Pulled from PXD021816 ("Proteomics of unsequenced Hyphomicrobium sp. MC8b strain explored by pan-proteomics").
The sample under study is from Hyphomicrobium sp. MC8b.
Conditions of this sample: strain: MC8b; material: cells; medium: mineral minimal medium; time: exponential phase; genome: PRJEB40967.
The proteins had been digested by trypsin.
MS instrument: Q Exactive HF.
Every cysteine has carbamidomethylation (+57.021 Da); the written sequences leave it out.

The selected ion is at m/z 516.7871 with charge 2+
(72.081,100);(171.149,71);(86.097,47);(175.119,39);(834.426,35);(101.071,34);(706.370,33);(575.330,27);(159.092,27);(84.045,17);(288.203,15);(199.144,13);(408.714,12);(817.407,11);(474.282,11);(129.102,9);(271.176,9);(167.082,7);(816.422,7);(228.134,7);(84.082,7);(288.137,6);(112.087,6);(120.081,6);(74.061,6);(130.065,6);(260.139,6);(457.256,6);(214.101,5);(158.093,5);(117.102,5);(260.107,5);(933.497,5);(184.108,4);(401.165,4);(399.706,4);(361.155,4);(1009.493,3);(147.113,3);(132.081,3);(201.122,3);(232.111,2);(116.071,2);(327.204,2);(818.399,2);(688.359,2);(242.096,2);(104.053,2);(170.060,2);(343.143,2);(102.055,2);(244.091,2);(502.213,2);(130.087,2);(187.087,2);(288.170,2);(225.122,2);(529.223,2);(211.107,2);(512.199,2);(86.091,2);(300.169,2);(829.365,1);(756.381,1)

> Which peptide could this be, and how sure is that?
VVQMTWLR
Probability: 0.99

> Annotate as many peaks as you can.
72.081,imm V
74.061,imm T
84.045,imm Q-17
86.097,imm L/I
101.071,imm Q
104.053,imm M
112.087,imm R-17
158.093,y1-17
159.092,imm W
171.149,a2
175.119,y1
199.144,b2
228.134,int VQ
232.111,int QM-28
260.107,int QM
260.139,int TW-28
271.176,y2-17
288.137,int TW
288.170,y4^2
288.203,y2
300.169,int WL
327.204,b3
343.143,int QMT-18
361.155,int QMT
408.714,y6-18^2
457.256,y3-17
474.282,y3
575.330,y4
688.359,y5-18
706.370,y5
816.422,y6-18
817.407,y6-17
834.426,y6
933.497,y7

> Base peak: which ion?
You are looking at imm V at m/z 72.081, which corresponds to the immonium ion of valine.